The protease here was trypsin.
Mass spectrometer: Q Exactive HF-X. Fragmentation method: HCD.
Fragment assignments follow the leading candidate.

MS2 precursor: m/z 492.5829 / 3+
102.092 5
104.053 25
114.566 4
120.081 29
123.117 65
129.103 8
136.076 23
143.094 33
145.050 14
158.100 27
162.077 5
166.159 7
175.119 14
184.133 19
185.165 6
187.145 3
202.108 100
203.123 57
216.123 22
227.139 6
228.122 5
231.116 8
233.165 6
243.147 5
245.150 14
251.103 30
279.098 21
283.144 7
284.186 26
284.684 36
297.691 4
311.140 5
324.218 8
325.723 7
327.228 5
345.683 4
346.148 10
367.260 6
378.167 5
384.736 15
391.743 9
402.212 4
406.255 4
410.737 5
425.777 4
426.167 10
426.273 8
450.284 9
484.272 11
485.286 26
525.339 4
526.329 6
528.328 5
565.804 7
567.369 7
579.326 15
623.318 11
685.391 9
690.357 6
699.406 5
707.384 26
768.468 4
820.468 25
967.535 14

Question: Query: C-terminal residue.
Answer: Arginine, symbol R.

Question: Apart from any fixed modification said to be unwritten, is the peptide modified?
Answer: No.

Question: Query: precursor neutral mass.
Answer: Applying (m/z − 1.00728) × 3 yields 1474.727 Da.

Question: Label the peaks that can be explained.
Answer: 104.053 = imm. M, 120.081 = imm. F, 136.076 = imm. Y, 175.119 = y1, 203.123 = a2, 231.116 = b2, 345.683 = y5-NH3 2+, 378.167 = int(VDY), 410.737 = y6 2+, 426.167 = int(DYF), 450.284 = y3, 484.272 = y7 2+, 565.804 = y8 2+, 579.326 = y4, 623.318 = y9 2+, 690.357 = y5-NH3, 707.384 = y5, 820.468 = y6, 967.535 = y7

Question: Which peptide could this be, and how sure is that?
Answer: MVDYFLQEFKR
How sure: confident

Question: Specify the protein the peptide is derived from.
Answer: Molecular chaperones HSP70/HSC70, HSP70 superfamily (HSP, D8LI58), residues 287 to 297.

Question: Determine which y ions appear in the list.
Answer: y1, y3, y4, y5, y6, y7, y8 and y9.

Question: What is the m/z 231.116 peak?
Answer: The signal at m/z 231.116 is annotated b2: the first 2 residues (MV), charge 1+.

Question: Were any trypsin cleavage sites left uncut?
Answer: Yes; the enzyme missed 1, after K10.